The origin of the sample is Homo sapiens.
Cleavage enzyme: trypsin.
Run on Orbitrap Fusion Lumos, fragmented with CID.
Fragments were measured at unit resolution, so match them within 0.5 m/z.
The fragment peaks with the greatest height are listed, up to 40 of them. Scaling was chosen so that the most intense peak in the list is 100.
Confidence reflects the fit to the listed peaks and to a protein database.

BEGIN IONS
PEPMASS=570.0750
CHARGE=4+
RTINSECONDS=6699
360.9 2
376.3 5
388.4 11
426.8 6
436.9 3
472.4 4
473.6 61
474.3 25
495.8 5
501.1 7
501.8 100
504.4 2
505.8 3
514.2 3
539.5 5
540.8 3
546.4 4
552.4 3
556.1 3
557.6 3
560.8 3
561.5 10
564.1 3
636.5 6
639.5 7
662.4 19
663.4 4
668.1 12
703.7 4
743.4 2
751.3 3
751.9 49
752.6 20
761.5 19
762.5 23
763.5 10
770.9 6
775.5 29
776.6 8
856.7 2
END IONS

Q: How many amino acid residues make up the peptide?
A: The peptide is 14 residues long.

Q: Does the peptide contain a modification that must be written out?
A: Yes, this peptide has a TMT 6/10/11-plex tag on the N-terminus, a TMT 6/10/11-plex tag on K13 and a TMT 6/10/11-plex tag on K14.

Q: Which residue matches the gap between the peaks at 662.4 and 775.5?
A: The gap comes to 113.1. The residue that fits is leucine or isoleucine (L/I), residue mass 113.1.

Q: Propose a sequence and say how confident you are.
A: (tmt)-DAVFIPAGWDNEK(tmt)K(tmt)
Est. probability: 0.99

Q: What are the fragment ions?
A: 376.3: y1 | 388.4: a2 or b5++ | 472.4: b7++ | 501.8: y9+++ | 662.4: b4 | 663.4: b4 13C | 668.1: y7++ | 703.7: y8++ | 751.9: y9++ | 775.5: b5 | 776.6: b5 13C